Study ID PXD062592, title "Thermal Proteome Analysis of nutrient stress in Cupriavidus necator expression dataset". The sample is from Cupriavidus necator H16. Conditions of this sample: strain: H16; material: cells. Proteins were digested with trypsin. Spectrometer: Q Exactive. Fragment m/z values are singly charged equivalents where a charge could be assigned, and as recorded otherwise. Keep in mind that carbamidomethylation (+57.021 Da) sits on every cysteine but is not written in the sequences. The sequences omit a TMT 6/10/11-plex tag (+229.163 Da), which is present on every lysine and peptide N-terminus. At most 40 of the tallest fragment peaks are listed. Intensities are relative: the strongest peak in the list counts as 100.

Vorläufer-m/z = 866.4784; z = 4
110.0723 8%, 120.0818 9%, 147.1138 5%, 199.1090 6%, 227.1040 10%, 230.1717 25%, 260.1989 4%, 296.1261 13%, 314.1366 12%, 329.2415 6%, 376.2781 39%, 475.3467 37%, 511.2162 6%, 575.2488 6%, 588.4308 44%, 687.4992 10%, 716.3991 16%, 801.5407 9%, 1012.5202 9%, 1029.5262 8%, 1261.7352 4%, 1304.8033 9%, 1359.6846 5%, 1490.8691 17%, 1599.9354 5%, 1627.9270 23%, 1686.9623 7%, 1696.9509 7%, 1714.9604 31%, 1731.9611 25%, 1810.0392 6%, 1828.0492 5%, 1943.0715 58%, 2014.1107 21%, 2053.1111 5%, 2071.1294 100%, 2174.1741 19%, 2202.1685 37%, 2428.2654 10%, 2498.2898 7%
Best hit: VYENIVKGEHSIDAGMPESFNVLVK (confident, 99%)
Modified residues: only the fixed ones
Theoretical neutral mass: 3461.8837 Da
Mass error: +0.2 ppm
Cleavages seen: 16 of 24
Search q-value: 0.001
Protein match: DNA-directed RNA polymerase subunit beta (rpoB, Q0K606)
Taxon: Cupriavidus necator
Stretches of unproven order: Y2-K7, G8-E9, P17-E18, S19-F20
Ions assigned: 110.0723 [imm H] | 120.0818 [imm F] | 199.1090 [PE-CO internal] | 227.1040 [PE internal] | 230.1717 [whole tag] | 296.1261 [PES-H2O internal] | 314.1366 [PES internal] | 329.2415 [b1+] | 376.2781 [y1+] | 475.3467 [y2+] | 575.2488 [PESFN internal] | 588.4308 [y3+] | 687.4992 [y4+] | 716.3991 [y11-H2O++] | 801.5407 [y5+] | 1261.7352 [y9+] | 1304.8033 [b7+] | 1490.8691 [b9+] | 1599.9354 [a10+] | 1627.9270 [b10+] | 1686.9623 [a11+] | 1696.9509 [b11-H2O+] | 1714.9604 [b11+] | 1731.9611 [precursor++] | 1810.0392 [b12-H2O+] | 1828.0492 [b12+] | 1943.0715 [b13+] | 2014.1107 [b14+] | 2053.1111 [b15-H2O+] | 2071.1294 [b15+] | 2174.1741 [a16+] | 2202.1685 [b16+] | 2428.2654 [b18+] | 2498.2898 [b19-NH3+]